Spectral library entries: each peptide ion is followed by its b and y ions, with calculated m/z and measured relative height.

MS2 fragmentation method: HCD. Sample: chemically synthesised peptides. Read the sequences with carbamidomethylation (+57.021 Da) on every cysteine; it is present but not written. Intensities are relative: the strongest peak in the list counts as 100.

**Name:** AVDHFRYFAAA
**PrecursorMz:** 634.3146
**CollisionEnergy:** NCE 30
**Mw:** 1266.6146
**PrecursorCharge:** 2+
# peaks
161.092, 21 y2
171.113, 13 b2
232.129, 4 y3
286.140, 5 b3
363.688, 7 b6++
423.199, 11 b4
445.219, 18 b7++
491.748, 28 y8++
518.754, 55 b8++
542.261, 4 y5
549.262, 23 y9++
554.272, 100 b9++
589.791, 58 b10++
598.796, 13 y10++
698.362, 13 y6
726.368, 5 b6
845.430, 27 y7
889.432, 7 b7
982.489, 14 y8
1036.500, 8 b8
1097.516, 23 y9
1107.537, 15 b9
1178.574, 2 b10
$$$$

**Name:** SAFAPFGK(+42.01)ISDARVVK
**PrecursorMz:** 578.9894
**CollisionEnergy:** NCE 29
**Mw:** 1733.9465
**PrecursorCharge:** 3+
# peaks
147.113, 3 y1
159.076, 8 b2
286.698, 2 y5++
306.145, 17 b3
377.182, 4 b4
557.833, 5 y10++
572.388, 5 y5
631.367, 9 y11++
679.893, 100 y12++
715.412, 30 y13++
774.447, 7 y7
788.946, 24 y14++
887.531, 5 y8
1114.658, 7 y10
1261.726, 2 y11
$$$$

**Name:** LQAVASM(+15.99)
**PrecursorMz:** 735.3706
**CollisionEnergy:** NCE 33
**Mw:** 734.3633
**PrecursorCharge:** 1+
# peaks
166.053, 20 y1
242.150, 65 b2
253.085, 36 y2
313.187, 100 b3
324.122, 22 y3
412.255, 13 b4
423.191, 9 y4
483.293, 5 b5
494.228, 7 y5
570.325, 2 b6
$$$$

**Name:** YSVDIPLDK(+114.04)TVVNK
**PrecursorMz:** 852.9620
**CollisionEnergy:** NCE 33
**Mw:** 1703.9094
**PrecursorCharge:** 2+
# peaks
147.113, 4 y1
251.103, 31 b2
261.156, 13 y2
350.171, 3 b3
360.224, 8 y3
459.293, 4 y4
465.198, 56 b4
560.340, 7 y5
564.325, 22 y9++
578.282, 4 b5
620.867, 3 y10++
802.478, 9 y6
917.505, 9 y7
1030.589, 6 y8
1127.642, 100 y9
1240.726, 6 y10
1355.753, 7 y11
1454.821, 2 y12
$$$$

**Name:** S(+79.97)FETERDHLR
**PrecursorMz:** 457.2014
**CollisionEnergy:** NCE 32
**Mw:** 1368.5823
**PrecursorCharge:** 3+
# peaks
175.119, 16 y1
213.135, 1 y3++
288.203, 4 y2
348.699, 7 y5++
413.220, 8 y6++
425.262, 22 y3
463.744, 64 y7++
528.265, 100 y8++
540.289, 4 y4
601.799, 38 y9++
$$$$

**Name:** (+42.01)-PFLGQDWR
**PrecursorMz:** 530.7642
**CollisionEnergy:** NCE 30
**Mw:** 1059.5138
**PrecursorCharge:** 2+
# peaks
175.119, 10 y1
287.139, 81 b2
361.198, 30 y2
387.698, 3 y6++
400.223, 18 b3
457.245, 7 b4
476.225, 7 y3
604.284, 12 y4
661.305, 100 y5
774.389, 35 y6
921.458, 23 y7
$$$$

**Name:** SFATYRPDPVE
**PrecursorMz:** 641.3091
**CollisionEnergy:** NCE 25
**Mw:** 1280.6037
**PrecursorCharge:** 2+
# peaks
148.060, 43 y1
235.108, 100 b2
247.129, 7 y2
306.145, 38 b3
344.182, 32 y3
407.193, 15 b4
459.209, 1 y4
469.722, 6 b8++
518.248, 48 b9++
524.259, 8 y9++
556.261, 19 y5
567.783, 18 b10++
570.256, 1 b5
597.793, 2 y10++
712.362, 18 y6
726.357, 28 b6
823.410, 1 b7
875.426, 39 y7
938.437, 36 b8
976.473, 60 y8
1035.489, 16 b9
1047.510, 100 y9
1134.558, 26 b10
$$$$

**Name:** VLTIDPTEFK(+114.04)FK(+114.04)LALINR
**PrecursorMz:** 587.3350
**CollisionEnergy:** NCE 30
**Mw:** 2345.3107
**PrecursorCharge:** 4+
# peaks
175.119, 7 y1
213.160, 55 b2
289.162, 20 y2
314.207, 10 b3
402.246, 47 y3
471.298, 10 y7++
515.330, 60 y4
542.318, 8 b5
544.832, 10 y8++
586.367, 80 y5
587.658, 4 b13+++
602.340, 29 y13+++
640.683, 7 y14+++
665.901, 17 y9++
699.451, 51 y6
712.060, 5 y16+++
739.436, 35 y10++
803.957, 12 y11++
824.441, 3 b12++
854.481, 17 y12++
869.461, 3 b8
903.007, 100 y13++
941.589, 11 y7
960.521, 72 y14++
1017.063, 8 y15++
1088.657, 13 y8
1330.795, 3 y9
$$$$

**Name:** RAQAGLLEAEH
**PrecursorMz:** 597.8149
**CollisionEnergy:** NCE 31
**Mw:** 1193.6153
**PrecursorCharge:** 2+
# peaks
156.077, 100 y1
285.119, 14 y2
355.719, 5 b7++
356.156, 14 y3
420.240, 8 b8++
455.759, 2 b9++
484.263, 2 b5
485.199, 5 y4
597.347, 18 b6
710.431, 11 b7
839.473, 21 b8
910.510, 17 b9
1039.553, 56 b10
$$$$

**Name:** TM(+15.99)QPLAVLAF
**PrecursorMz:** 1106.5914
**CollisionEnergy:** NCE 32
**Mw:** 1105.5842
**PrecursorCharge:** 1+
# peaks
249.090, 52 b2
377.149, 100 b3
474.202, 11 b4
587.286, 27 b5
658.323, 73 b6
730.450, 20 y7
757.391, 60 b7
870.475, 21 b8
941.512, 6 b9
$$$$

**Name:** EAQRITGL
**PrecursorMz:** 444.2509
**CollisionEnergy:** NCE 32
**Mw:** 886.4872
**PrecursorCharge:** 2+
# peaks
132.102, 100 y1
189.123, 84 y2
201.087, 3 b2
290.171, 15 y3
485.247, 25 b4
559.356, 36 y5
598.331, 10 b5
687.415, 58 y6
699.378, 18 b6
756.400, 21 b7
758.452, 21 y7
$$$$

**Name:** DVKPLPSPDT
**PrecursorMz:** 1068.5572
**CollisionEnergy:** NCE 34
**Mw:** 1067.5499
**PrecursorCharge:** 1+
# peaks
215.103, 2 b2
332.145, 100 y3
343.198, 6 b3
419.177, 17 y4
440.250, 20 b4
516.230, 100 y5
553.334, 43 b5
629.314, 11 y6
650.387, 3 b6
726.367, 45 y7
737.419, 7 b7
854.462, 18 y8
949.499, 5 b9
953.530, 8 y9
$$$$